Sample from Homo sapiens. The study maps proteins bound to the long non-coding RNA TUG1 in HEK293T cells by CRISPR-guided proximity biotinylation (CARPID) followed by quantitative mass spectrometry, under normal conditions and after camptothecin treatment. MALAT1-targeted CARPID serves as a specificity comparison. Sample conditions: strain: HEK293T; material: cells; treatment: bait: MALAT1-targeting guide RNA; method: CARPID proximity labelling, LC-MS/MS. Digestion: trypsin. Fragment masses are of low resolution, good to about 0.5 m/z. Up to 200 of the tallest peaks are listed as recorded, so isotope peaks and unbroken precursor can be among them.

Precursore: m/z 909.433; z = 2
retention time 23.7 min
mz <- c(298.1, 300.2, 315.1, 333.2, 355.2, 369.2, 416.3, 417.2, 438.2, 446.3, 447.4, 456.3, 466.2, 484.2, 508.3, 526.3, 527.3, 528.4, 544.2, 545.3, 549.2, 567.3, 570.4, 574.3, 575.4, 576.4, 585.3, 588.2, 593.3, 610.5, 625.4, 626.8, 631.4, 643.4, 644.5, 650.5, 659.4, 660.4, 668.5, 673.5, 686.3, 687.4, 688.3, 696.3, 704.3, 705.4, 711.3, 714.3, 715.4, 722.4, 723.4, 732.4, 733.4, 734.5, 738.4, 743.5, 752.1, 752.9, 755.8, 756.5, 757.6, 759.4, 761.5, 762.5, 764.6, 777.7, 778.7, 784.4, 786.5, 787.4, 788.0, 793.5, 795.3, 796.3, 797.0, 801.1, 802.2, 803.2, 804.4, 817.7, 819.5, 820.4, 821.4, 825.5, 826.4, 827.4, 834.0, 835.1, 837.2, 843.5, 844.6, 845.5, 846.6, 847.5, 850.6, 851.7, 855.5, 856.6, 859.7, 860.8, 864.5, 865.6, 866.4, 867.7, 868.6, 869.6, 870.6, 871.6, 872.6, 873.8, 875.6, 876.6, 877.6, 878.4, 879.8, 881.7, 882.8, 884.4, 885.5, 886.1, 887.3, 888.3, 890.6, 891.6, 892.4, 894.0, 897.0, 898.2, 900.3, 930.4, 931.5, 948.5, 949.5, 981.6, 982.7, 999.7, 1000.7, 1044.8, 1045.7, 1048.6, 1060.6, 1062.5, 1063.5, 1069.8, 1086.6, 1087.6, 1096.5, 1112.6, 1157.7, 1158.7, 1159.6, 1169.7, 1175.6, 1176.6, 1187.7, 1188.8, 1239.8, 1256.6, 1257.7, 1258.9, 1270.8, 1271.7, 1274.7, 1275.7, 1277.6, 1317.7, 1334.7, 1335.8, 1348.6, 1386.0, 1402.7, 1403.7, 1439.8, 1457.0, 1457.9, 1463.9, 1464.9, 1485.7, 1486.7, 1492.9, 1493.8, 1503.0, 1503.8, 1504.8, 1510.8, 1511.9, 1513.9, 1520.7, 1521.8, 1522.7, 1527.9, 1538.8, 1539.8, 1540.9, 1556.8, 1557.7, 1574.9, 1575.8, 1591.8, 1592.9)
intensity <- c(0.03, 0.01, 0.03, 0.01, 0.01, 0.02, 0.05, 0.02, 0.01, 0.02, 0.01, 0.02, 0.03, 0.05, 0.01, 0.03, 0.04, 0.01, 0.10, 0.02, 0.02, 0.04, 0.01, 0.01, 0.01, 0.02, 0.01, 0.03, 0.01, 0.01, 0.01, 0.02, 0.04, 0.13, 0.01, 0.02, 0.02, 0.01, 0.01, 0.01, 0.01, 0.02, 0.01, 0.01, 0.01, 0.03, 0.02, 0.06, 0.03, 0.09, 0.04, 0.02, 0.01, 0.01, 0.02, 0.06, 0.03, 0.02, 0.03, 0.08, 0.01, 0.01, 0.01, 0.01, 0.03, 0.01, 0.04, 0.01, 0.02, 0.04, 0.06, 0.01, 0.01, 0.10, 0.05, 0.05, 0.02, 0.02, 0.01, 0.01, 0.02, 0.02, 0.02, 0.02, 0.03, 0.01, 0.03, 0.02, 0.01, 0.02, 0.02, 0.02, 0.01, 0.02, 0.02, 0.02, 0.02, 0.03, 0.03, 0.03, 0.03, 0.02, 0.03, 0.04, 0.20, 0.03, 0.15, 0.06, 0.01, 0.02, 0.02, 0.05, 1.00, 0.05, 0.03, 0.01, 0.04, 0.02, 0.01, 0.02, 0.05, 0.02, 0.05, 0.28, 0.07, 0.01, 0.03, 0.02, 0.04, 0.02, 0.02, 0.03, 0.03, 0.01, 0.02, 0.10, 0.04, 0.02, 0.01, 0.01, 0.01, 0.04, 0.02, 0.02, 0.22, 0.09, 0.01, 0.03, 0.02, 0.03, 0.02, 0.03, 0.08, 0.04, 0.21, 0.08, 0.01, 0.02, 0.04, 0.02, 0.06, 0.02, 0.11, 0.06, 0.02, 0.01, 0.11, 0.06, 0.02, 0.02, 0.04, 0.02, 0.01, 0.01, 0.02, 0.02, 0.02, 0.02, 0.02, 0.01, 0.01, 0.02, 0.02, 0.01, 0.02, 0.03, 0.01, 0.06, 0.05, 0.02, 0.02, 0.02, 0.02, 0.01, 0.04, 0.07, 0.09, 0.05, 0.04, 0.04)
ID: PEAGEM[+15.9949]TSENLVQTAPK (prob. 0.99)
PTMs: oxidation on M6; Formula: C75H124N20O30S; Monoisotopic mass: 1816.8513 Da; Intensity explained: 37%; Source protein: ATP-dependent RNA helicase DDX24 (DDX24, Q9GZR7); Residues: 137-153; Organism: Homo sapiens
Explained peaks:
416.3,y4
417.2,y4 13C
484.2,b5
544.2,y5 or y10++
631.4,b6
643.4,y6
644.5,y6 13C
714.3,b7-H2O
715.4,b7-H2O 13C
732.4,b7
756.5,y7
757.6,y7 13C
796.3,y15++
819.5,b8
870.6,y8
871.6,y8 13C
948.5,b9
999.7,y9
1000.7,y9 13C
1062.5,b10
1063.5,b10 13C
1086.6,y10
1087.6,y10 13C
1169.7,y11-H2O
1175.6,b11
1176.6,b11 13C
1187.7,y11
1188.8,y11 13C
1256.6,b12-H2O
1257.7,b12-NH3
1274.7,b12
1275.7,b12 13C
1334.7,y12
1335.8,y12 13C
1402.7,b13
1403.7,b13 13C
1463.9,y13
1464.9,y13 13C
1485.7,b14-H2O
1520.7,y14
1521.8,y14 13C
1556.8,b15-H2O
1557.7,b15-NH3
1574.9,b15 or y15-NH3
1591.8,y15
1592.9,y15 13C